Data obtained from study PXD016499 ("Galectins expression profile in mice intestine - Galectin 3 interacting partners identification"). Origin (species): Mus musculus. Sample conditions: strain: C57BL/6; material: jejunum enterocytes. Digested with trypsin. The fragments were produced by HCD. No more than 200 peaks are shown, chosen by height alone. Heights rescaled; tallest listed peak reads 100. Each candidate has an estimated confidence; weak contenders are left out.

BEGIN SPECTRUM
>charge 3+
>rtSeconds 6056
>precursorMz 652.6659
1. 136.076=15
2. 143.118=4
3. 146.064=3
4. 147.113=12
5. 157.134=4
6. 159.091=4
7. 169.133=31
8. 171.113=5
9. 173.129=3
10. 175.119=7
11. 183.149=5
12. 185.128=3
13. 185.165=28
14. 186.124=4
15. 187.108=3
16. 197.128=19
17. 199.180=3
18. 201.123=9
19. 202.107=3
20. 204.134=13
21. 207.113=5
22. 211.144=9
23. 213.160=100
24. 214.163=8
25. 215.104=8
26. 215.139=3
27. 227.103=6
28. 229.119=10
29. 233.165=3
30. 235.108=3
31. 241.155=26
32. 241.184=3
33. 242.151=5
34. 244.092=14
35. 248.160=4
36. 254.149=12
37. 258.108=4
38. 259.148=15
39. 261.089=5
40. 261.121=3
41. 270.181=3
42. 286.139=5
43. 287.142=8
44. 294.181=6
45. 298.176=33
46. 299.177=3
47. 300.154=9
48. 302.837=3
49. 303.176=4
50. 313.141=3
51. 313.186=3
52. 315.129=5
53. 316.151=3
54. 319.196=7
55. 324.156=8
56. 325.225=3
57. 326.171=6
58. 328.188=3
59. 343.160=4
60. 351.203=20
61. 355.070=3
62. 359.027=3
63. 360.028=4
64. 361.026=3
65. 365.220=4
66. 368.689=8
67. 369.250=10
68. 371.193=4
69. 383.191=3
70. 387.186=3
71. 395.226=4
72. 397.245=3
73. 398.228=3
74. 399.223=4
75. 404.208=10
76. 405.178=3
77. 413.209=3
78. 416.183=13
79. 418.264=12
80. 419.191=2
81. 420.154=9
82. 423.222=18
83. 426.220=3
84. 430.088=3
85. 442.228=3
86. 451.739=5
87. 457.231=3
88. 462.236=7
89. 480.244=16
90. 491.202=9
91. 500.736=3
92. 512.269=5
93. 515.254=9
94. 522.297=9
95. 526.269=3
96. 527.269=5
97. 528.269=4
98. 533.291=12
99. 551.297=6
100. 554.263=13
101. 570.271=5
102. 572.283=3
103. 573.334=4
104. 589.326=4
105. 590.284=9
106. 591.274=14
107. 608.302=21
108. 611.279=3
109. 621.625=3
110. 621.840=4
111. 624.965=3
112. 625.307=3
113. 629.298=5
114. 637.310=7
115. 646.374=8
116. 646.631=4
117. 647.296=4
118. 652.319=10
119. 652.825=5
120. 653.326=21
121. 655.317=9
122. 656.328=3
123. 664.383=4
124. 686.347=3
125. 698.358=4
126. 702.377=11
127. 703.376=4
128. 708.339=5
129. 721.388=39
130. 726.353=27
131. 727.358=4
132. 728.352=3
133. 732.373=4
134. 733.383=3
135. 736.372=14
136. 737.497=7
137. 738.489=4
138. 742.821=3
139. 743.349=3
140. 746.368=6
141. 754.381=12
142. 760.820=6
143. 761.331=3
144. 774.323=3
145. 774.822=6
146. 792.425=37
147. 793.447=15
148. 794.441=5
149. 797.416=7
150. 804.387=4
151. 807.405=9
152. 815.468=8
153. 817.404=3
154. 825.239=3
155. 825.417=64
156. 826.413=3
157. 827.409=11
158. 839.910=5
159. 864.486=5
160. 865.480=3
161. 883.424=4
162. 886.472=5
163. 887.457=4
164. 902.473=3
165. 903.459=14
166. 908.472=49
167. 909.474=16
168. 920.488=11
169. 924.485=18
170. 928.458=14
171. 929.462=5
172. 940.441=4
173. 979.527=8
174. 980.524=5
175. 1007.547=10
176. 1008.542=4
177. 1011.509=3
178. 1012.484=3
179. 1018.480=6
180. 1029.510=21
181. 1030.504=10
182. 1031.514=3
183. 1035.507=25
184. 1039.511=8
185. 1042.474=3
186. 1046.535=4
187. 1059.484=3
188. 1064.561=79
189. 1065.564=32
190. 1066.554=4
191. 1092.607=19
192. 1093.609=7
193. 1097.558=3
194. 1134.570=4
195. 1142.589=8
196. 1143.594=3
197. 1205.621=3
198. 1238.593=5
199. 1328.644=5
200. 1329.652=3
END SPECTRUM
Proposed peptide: [+26.0157]-IM[+15.9949]EVIDAITTTAQSHQR
Match confidence: likely, 75%
Observed mass: 1954.976 Da
Peak assignments:
y1: 175.119
a2: 259.148
b2: 287.142
y2: 303.176
b3: 416.183
b4: 515.254
y4: 527.269
y5-H2O: 637.310
y5: 655.317
y6-H2O: 708.339
y6: 726.353
y6 iso1: 727.358
b6: 743.349
y7: 827.409
y8: 928.458
y8 iso1: 929.462
y9-H2O: 1011.509
y9-NH3: 1012.484
y9: 1029.510
y10: 1142.589
y10 iso1: 1143.594
y12: 1328.644
y12 iso1: 1329.652